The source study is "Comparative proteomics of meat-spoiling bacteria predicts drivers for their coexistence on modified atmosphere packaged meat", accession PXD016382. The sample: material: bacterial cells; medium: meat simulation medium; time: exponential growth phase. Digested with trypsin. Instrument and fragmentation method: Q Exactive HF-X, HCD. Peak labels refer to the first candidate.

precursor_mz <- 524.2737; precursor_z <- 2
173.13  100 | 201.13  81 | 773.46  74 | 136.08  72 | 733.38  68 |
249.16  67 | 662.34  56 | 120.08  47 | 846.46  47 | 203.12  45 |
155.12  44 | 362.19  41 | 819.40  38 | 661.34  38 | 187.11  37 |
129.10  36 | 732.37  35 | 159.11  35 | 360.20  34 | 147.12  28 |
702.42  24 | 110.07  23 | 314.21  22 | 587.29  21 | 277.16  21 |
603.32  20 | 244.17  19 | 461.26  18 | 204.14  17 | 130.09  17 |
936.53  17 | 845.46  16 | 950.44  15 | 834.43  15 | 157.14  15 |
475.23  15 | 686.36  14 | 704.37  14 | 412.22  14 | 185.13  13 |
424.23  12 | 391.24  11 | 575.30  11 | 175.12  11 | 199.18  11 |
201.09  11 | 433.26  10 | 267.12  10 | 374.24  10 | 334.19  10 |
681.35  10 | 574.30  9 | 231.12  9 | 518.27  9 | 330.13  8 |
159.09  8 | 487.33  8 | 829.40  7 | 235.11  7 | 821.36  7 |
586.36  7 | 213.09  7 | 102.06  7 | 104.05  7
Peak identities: 147.12 y1 +K, 204.14 y2 +G, 424.23 y4 +GY, 587.29 y5 +Y, 686.36 y6 +V, 412.22 y7++ +H, 362.19 b3 +[Gln->pyro-Glu]-QLH, 461.26 b4 +V, 681.35 b6 +YG, 129.10 y1-H2O, 130.09 y1-NH3, 187.11 y2-NH3, 334.19 a3, 433.26 a4, 110.07 immonium H, 136.08 immonium Y
First choice: [Gln->pyro-Glu]-QLHVYGYGK, firm, 99%
Mods: cyclisation to pyroglutamate on the N-terminus; Calculated mass: 1046.5185 Da; Mass error: +13.7 ppm; Matched intensity: 24%; Bond coverage: 7 of 8; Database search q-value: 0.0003